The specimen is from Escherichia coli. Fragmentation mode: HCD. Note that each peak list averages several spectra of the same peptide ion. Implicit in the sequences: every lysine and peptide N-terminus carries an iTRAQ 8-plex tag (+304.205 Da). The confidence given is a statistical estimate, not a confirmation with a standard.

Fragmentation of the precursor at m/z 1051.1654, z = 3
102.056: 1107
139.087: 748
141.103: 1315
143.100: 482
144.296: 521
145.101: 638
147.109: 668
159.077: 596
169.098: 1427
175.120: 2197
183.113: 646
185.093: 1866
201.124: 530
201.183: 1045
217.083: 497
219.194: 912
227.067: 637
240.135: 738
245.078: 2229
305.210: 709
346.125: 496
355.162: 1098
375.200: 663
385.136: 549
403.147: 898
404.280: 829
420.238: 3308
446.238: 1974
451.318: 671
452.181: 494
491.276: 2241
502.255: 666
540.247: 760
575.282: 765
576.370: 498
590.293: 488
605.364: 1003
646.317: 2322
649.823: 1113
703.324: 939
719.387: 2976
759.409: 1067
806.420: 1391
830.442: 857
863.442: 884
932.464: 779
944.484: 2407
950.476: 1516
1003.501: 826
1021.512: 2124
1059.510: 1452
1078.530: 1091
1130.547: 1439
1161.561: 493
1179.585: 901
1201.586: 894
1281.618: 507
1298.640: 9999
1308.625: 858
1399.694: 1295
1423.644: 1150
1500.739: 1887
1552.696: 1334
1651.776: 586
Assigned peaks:
  175.120 y1
  375.200 y3
  446.238 y4
  575.282 y5
  646.317 y6
  759.409 y7
  830.442 y8
  944.484 y9
  1059.510 y10
  1130.547 y11
  1201.586 y12
  1298.640 y13
  649.823 y13^2+
  1399.694 y14
  1500.739 y15
  420.238 b1
  491.276 b2
  719.387 b4
  806.420 b5
  863.442 b6
  950.476 b7
  1021.512 b8
  1078.530 b9
  1179.585 b10
  1308.625 b11
  1423.644 b12
  1552.696 b13
  1651.776 b14
  1281.618 y13-NH3
  932.464 b7-H2O
  1003.501 b8-H2O
  1161.561 b10-H2O
  576.370 a3
  141.103 int PA-CO
  159.077 int SA
  169.098 int PA
  183.113 int VT-H2O
  201.124 int VT
  217.083 int ED-CO
  227.067 int ED-H2O
  240.135 int PAA
  245.078 int ED
  346.125 int TED
  355.162 int PAAD
  403.147 int GTED
  540.247 int PAADNA
  102.056 E immonium
  305.210 intact tag
Matches: {"DALN(deam)SGSAGTEDEVTTPAADNAIAEAAER": 0.99}
Modifications: deamidation on N4; Molecular formula: C121[13C]7H207N36[15N]O55; Theoretical neutral mass: 3150.4743 Da; Intensity explained: 84%; Bonds covered: 26 of 28; Order taken from the database: L3-N4, A27-E28